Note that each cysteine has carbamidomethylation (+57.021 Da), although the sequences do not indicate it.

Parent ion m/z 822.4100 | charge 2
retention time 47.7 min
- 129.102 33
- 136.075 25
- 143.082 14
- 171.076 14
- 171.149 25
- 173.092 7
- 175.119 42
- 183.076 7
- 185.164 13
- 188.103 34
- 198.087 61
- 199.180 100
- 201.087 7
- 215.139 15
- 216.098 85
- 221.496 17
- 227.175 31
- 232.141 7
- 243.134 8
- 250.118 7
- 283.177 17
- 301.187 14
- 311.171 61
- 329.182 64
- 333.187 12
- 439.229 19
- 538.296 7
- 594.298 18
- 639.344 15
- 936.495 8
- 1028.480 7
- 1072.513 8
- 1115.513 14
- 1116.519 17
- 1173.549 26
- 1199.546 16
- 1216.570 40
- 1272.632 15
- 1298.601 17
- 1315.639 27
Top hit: NTIVTSYN(+0.98)RNFTGR (more likely than not) or NTIVTSYNRN(+0.98)FTGR (less likely)
Positional isomers that this scan does not fully resolve.
Species: Homo sapiens
Neutral mass: 1642.805 Da
Explained peaks, taking the likeliest candidate:
136.075: imm. Y
175.119: y1
188.103: a2
198.087: b2-H2O
215.139: int. TI
216.098: b2
232.141: y2
301.187: a3
311.171: b3-H2O
329.182: b3
333.187: y3
594.298: y5
1028.480: y8
1115.513: y9
1116.519: y9 iso1
1199.546: y10-NH3
1216.570: y10
1298.601: y11-NH3
1315.639: y11

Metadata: The sample was obtained from Homo sapiens. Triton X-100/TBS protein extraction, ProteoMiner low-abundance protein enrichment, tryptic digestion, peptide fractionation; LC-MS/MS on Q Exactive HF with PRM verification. Sample details: material: colon tissue; method: LC-MS/MS, Q Exactive HF. Digestion enzyme: trypsin. Fragmentation was done with HCD.